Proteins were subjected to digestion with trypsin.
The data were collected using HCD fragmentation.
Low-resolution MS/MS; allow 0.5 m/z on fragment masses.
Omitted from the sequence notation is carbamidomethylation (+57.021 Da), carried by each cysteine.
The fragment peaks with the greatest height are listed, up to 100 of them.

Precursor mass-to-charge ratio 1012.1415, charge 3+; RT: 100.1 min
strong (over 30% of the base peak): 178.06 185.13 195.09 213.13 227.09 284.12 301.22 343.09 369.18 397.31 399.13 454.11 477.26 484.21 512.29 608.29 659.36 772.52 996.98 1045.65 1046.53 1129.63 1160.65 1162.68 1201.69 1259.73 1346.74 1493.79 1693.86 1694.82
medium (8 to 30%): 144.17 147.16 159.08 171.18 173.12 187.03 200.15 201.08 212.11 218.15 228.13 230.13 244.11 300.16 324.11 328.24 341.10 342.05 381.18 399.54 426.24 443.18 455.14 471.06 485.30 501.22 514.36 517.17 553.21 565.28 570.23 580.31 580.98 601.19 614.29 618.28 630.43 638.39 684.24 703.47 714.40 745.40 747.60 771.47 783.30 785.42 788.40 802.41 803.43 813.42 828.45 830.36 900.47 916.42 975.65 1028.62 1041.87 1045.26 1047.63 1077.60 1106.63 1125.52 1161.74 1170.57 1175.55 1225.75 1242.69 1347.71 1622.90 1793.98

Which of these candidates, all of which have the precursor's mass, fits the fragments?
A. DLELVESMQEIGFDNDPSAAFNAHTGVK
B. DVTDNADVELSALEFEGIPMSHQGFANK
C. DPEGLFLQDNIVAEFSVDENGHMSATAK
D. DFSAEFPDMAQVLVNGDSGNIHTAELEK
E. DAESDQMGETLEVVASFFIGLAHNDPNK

The answer is C, DPEGLFLQDNIVAEFSVDENGHMSATAK. Ion matches (b and y): 7 for A, 2 for B, 26 for C, 4 for D and 5 for E.

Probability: 99%
Assignments: 147.16 (y1), 185.13 (a2), 200.15 (y2-H2O or b4++), 213.13 (b2), 218.15 (y2), 324.11 (b3-H2O), 381.18 (b4-H2O), 399.13 (b4), 477.26 (y5), 512.29 (b5), 580.98 (y11++), 608.29 (y6), 659.36 (b6), 745.40 (y7), 747.60 (y14++), 771.47 (b14++), 772.52 (b7), 785.42 (y8-NH3), 802.41 (y8), 900.47 (b8), 916.42 (y9), 1045.65 (y10), 1129.63 (b10), 1160.65 (y11), 1161.74 (y11 13C), 1225.75 (b11-NH3), 1242.69 (b11), 1259.73 (y12), 1346.74 (y13), 1347.71 (y13 13C), 1493.79 (y14), 1622.90 (y15), 1693.86 (y16), 1694.82 (y16 13C)